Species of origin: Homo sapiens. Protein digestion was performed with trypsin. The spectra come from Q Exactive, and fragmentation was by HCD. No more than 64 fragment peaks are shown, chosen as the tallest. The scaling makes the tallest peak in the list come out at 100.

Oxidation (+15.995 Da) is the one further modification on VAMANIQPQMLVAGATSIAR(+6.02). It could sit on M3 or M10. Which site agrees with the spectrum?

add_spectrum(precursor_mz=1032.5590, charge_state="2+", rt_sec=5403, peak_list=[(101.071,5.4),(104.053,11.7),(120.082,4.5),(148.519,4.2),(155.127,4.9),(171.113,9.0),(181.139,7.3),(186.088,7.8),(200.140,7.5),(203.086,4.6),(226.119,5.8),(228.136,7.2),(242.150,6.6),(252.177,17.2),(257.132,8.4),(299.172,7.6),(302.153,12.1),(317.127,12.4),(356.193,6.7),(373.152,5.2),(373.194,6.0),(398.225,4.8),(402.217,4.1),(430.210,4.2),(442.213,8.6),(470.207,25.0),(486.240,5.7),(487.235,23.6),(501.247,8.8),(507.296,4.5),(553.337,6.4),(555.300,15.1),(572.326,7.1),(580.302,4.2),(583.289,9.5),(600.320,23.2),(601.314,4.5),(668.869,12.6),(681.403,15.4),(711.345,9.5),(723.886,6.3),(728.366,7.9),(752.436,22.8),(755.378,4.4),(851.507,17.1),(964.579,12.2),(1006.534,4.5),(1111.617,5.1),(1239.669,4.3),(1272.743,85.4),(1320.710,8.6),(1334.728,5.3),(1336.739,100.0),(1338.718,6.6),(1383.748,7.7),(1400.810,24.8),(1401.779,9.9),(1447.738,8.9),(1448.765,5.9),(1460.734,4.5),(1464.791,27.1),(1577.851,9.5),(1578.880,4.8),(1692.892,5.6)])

The site turns out to be M10: VAMANIQPQM(+15.99)LVAGATSIAR(+6.02). The ion evidence from b5 at 487.235, y13 at 1336.739 and y14 at 1464.791 matches a modified M10 and not a modification on M3.

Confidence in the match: confident
Peak identities:
  181.14 y1
  252.18 y2
  553.34 y5
  681.40 y7
  752.44 y8
  851.51 y9
  964.58 y10
  1111.62 y11
  1239.67 y12
  1336.74 y13
  668.87 y13++
  1464.79 y14
  1577.85 y15
  171.11 b2
  302.15 b3
  373.19 b4
  487.24 b5
  600.32 b6
  728.37 b7
  1272.74 y13-CH4SO
  723.89 y14-H2O++
  470.21 b5-NH3
  583.29 b6-NH3
  711.35 b7-NH3
  572.33 a6
  186.09 AN internal
  200.14 NI-CO internal
  203.09 AM internal
  226.12 QP internal
  228.14 NI internal
  242.15 IQ internal
  299.17 ANI internal
  317.13 MAN internal
  356.19 NIQ internal
  373.15 PQM(+15.99) internal
  430.21 MANI internal
  486.24 PQM(+15.99)L internal
  101.07 Imm-Q
  104.05 Imm-M